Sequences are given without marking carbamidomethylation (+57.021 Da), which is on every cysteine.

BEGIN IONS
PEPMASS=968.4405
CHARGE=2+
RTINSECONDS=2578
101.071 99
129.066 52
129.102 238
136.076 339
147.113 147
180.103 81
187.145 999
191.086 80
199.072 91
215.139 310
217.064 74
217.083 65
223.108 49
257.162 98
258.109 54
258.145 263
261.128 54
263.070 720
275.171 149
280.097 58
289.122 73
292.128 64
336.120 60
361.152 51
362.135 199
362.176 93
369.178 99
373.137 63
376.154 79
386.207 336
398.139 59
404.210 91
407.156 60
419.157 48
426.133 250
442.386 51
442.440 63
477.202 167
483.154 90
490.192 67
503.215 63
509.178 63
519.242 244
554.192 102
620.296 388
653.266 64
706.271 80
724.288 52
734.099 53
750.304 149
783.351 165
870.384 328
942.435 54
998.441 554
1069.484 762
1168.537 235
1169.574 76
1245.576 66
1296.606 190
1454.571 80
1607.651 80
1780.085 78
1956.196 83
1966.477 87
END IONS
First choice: TIM[+15.9949]DYGAVAGASYTDEQK - confident, 99%
Elemental formula: C82H126N20O32S
Theoretical neutral mass: 1934.8568 Da
Precursor mass error: +5.0 ppm
Backbone bonds with an ion: 14 of 17
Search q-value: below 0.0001
Protein: Flagellar filament outer layer protein (flaA, A0A0B7GZY3)
Location: 50-67
Measured neutral mass: 1934.866 Da
Residues whose order the peaks leave open: T1-I2, G6-A7, G10-A11
What each peak is: [(147.113, "y1"), (275.171, "y2"), (404.210, "y3"), (519.242, "y4"), (620.296, "y5"), (783.351, "y6"), (870.384, "y7"), (998.441, "y9"), (1069.484, "y10"), (1168.537, "y11"), (1296.606, "y13"), (215.139, "b2"), (362.176, "b3"), (477.202, "b4"), (129.102, "y1-H2O"), (257.162, "y2-H2O"), (258.145, "y2-NH3"), (386.207, "y3-H2O"), (187.145, "a2"), (129.066, "internal GA"), (199.072, "internal TD-H2O"), (217.083, "internal TD"), (258.109, "internal EQ"), (261.128, "internal IM[+15.9949]"), (263.070, "internal M[+15.9949]D"), (292.128, "internal YGA"), (336.120, "internal DYG"), (373.137, "internal DEQ"), (376.154, "internal IM[+15.9949]D"), (407.156, "internal DYGA"), (426.133, "internal M[+15.9949]DY"), (483.154, "internal M[+15.9949]DYG"), (101.071, "Imm-Q"), (136.076, "Imm-Y")]

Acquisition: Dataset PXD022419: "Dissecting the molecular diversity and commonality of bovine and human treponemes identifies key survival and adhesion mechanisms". Conditions of this sample: material: cell pellet. Protein cleavage by trypsin. Acquired on Q Exactive.